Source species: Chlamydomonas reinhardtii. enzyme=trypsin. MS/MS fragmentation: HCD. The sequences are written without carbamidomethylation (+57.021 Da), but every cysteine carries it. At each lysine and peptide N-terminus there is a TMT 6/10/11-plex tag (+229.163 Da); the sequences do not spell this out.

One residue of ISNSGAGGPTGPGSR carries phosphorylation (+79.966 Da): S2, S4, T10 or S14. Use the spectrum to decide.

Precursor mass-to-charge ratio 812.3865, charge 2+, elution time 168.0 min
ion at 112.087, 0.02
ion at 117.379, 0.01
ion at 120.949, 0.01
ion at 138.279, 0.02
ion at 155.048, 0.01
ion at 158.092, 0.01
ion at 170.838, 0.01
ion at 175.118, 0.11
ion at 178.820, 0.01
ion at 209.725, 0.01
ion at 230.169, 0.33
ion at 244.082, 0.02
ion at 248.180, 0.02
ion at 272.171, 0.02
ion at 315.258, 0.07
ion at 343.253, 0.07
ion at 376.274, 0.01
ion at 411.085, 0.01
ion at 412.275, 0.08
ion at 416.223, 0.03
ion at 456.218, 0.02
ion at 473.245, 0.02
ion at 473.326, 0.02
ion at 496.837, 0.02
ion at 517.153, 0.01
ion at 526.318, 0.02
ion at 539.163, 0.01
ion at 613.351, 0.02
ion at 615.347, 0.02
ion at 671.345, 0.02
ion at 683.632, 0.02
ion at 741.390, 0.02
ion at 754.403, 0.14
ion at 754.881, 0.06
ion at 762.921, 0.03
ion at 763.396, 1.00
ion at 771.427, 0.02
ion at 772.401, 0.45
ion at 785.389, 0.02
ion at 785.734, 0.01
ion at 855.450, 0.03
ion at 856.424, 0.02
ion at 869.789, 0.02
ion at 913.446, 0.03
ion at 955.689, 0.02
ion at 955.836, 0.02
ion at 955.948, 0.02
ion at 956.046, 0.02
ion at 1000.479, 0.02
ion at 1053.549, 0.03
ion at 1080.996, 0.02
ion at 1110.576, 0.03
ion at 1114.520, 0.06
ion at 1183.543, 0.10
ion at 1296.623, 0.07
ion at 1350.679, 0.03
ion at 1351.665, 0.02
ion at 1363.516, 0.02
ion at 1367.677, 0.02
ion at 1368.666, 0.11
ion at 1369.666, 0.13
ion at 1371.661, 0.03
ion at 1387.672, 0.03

The residue carrying it is S2: IS[+79.9663]NSGAGGPTGPGSR. The assignment to S2 agrees with y12 at 1000.479 and y13 at 1114.520, while the assignment to S4 does not. y9 at 785.389, y11 at 913.446 and y13 at 1114.520: consistent with S2, not with T10. With the modification on S2 there is a fit to y4 at 416.223, y11 at 913.446 and y13 at 1114.520; with it on S14 there is not.

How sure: 99%
Fragment ions: 112.09 (imm. R-NH3); 158.09 (y1-NH3); 175.12 (y1); 230.17 (cleaved tag); 315.26 (a1); 343.25 (b1); 412.28 (b2-H3PO4); 416.22 (y4); 456.22 (y5-NH3); 473.25 (y5); 526.32 (b3-H3PO4); 613.35 (b4-H3PO4); 671.35 (y7); 763.40 (p-H3PO4 2+); 785.39 (y9); 855.45 (b8-H3PO4); 856.42 (y10); 913.45 (y11); 1000.48 (y12); 1053.55 (b10-H3PO4); 1110.58 (b11-H3PO4); 1114.52 (y13); 1183.54 (y14-H3PO4); 1351.67 (b14-H3PO4)